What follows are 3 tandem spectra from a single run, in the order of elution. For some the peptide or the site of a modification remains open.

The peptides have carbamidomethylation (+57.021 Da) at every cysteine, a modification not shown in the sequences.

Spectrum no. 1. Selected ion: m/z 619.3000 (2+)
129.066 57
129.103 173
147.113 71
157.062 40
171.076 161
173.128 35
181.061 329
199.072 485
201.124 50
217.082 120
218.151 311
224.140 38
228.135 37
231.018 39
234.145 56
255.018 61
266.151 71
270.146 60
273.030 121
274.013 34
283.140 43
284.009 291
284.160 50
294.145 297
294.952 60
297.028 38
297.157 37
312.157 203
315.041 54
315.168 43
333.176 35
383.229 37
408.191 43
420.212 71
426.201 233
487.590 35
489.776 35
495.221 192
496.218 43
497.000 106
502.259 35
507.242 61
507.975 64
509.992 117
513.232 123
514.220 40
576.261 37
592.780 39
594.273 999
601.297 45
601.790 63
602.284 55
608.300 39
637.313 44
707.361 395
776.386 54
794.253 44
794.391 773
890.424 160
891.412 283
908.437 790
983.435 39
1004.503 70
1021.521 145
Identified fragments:
y1+ +K 147.113
y2+ +A 218.151
y3+ +D 333.176
y4+ +S 420.212
y5+ +S 507.242
y6+ +S 594.273
y7+ +I 707.361
y8+ +S 794.391
y9+ +N 908.437
y10+ +L 1021.521
b2+ +(ac)-SS 217.082
y1-H2O+ 129.103
y2-NH3+ 201.124
y3-H2O+ 315.168
y6-H2O+ 576.261
y8-H2O+ 776.386
y9-H2O+ 890.424
y9-NH3+ 891.412
y10-NH3+ 1004.503
y10-H2O++ 502.259
b2-H2O+ 199.072
b3-H2O+ 312.157
b4-H2O+ 426.201
b5-H2O+ 513.232
b5-NH3+ 514.220
int. LN 228.135
Top hit: (ac)-SSLNSISSSDAK (prob. 99%)
Mods: acetylation on the N-terminus
Measured neutral mass: 1236.585 Da
Order not shown by the fragments: S1-S2

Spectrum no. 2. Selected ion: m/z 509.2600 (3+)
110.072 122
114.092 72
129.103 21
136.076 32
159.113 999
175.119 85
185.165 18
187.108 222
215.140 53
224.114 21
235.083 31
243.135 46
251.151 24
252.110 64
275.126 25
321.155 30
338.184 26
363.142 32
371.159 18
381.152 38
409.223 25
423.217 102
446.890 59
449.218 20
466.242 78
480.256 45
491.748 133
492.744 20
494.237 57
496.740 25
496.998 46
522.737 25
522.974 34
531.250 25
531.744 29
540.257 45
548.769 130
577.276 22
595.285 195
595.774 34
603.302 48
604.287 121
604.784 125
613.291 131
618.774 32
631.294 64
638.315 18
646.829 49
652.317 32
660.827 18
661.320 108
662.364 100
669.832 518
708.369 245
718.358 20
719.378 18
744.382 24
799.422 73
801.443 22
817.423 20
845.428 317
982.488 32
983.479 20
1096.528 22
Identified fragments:
y1+ +R 175.119
y12+++ 480.256
b2+ +SV 187.108
b8++ 466.242
y10-H2O++ 604.784
a2+ 159.113
int. HIS 338.184
Imm-H 110.072
Top hit: SVLEN(deam)HHISSVFR (prob. 30%) / RM(ox)GQLQSELQYR isolated at M+1 (prob. 5%)
Different peptides fit this precursor.
Measured neutral mass: 1524.758 Da

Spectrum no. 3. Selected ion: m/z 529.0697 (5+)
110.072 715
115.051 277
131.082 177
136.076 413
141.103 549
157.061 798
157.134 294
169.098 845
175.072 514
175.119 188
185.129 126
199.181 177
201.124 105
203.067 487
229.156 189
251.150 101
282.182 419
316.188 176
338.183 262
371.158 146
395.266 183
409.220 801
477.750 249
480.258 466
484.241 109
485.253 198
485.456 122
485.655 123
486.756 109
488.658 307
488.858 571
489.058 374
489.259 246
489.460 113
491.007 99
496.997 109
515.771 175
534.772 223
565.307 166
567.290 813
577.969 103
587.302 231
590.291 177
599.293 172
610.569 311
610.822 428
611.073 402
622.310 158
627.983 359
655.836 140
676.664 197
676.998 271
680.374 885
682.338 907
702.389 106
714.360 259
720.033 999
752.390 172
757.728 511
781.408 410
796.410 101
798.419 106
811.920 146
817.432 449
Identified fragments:
y1+ +R 175.119
y2+ +Y 338.183
y3+ +A 409.220
y4+ +A 480.258
y5+ +S 567.290
y6+ +L 680.374
y7+ +H 817.432
y8++ +H 477.750
y9++ +N 534.772
y10++ +E 599.293
y11++ +L 655.836
y16+++ 627.983
y17+++ +Y 682.338
y18+++ +L 720.033
y19+++ +I 757.728
y20+++ +A 781.408
y21^5 +P 488.658
b2+ +SD 203.067
b4+ +PA 371.158
b5+ +I 484.241
y10-H2O++ 590.291
b13-NH3++ 714.360
a2+ 175.072
int. PA-CO 141.103
int. AI-CO 157.134
int. PA 169.098
int. AI 185.129
int. LS 201.124
int. HL 251.150
int. PAI 282.182
int. PAIL 395.266
Imm-H 110.072
Imm-Y 136.076
y21^5 13C 488.858
y21^5 13C2 489.058
y21^5 13C3 489.259
Top hit: SDPAILYNDRSVLENHHLSAAYR (prob. 99%)
Mods: none
Measured neutral mass: 2640.312 Da
Order not shown by the fragments: S1-D2, N8-V12

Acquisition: Sample from Homo sapiens. Enzymatic digestion was performed using trypsin. Fragmentation type: HCD.